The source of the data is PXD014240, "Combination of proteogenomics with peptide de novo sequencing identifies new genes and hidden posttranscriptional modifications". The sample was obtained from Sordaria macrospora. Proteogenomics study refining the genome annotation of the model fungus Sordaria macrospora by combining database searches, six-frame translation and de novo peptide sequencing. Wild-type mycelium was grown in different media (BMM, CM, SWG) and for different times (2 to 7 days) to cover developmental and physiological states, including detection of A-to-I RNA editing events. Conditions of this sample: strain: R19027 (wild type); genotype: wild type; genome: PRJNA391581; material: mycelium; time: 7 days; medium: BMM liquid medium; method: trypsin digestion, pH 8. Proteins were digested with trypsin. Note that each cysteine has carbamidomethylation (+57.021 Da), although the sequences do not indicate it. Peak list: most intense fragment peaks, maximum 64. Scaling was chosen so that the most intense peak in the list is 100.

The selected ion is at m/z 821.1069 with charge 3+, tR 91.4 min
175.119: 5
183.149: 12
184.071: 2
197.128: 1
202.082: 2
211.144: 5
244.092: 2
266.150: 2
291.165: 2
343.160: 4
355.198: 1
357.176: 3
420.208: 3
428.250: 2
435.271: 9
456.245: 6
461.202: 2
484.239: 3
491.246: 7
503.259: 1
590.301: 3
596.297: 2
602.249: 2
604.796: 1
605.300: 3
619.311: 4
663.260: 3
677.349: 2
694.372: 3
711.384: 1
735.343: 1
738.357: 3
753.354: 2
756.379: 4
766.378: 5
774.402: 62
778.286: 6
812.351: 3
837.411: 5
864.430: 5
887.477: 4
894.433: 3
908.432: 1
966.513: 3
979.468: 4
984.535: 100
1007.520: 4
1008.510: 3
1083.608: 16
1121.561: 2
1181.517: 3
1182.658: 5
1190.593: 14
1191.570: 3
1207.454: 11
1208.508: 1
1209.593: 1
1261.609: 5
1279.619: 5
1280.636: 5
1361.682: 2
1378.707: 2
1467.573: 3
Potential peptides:
- VGGEIYFAGLNSAVVPLPSVAEGSK - 0.99
Modified residues: none
Molecular formula: C112H177N27O35
Calculated mass: 2460.2900 Da
Precursor mass error: +3.6 ppm
Backbone bonds with an ion: 17 of 24
Protein match: FAD dependent oxidoreductase domain-containing protein (SMACR_05463, A0A8S8ZLA0)
Location: 321-345
Species: Sordaria macrospora
Peak labels: 183.15 is int. PL-CO, 184.07 is int. NS-H2O, 197.13 is int. VP, 202.08 is int. NS, 211.14 is int. PL, 244.09 is int. GGE, 291.17 is y3, 343.16 is b4, 355.20 is int. PSVA, 357.18 is int. GGEI, 420.21 is y4, 428.25 is a5, 456.25 is b5, 484.24 is int. PSVAE, 491.25 is y5, 619.31 is b6, 677.35 is y7, 756.38 is y8-H2O, 766.38 is b7, 774.40 is y8, 837.41 is b8, 887.48 is y9, 894.43 is b9, 966.51 is y10-H2O, 984.54 is y10, 1007.52 is b10, 1083.61 is y11, 1121.56 is b11, 1182.66 is y12, 1190.59 is b12-H2O, 1191.57 is b12-NH3, 1261.61 is b13-H2O, 1279.62 is b13, 1361.68 is b14-NH3, 1378.71 is b14